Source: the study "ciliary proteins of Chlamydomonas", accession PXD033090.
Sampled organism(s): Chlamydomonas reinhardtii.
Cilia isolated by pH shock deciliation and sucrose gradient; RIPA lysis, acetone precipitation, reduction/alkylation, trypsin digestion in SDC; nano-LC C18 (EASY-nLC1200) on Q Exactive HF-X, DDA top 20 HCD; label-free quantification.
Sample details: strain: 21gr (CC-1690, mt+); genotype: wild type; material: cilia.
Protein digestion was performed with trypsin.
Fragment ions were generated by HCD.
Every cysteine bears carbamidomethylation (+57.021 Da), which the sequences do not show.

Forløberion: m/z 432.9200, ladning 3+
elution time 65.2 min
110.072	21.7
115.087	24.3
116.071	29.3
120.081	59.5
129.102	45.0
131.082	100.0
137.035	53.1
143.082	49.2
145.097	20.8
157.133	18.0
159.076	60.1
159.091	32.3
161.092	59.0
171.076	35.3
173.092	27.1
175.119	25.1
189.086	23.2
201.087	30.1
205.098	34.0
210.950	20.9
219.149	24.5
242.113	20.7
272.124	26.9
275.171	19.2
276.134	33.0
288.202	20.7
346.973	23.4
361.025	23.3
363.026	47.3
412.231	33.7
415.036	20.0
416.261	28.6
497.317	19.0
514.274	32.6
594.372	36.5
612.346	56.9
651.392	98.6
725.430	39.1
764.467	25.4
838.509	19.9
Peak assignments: 131.082 [a2], 651.392 [y6], 159.076 [b2], 120.081 [imm F], 129.102 [y1-H2O], 594.372 [y5], 276.134 [internal FGA], 497.317 [y4]
Leading candidate: SAVFGAIGPPRPK (highly likely, 90%)
Mods: none
Theoretical neutral mass: 1295.7350 Da
Precursor error: +2.4 ppm
Intensity explained: 32%
From protein: Cilia- and flagella-associated protein 43 (CHLRE_08g374700v5, A0A2K3DHL8)
Residues: 1118-1130
Protein's organism: Chlamydomonas reinhardtii
Observed mass: 1295.738 Da
Order not shown by the fragments: S1-A2, V3-I7, P10-K13
Further peaks fit a co-eluting peptide: TSAAELLSLHGAK/3 at m/z 433.24, with 189.086 [b2], 275.171 [y3], 412.231 [y4], 612.346 [y6], 725.430 [y7], 838.509 [y8]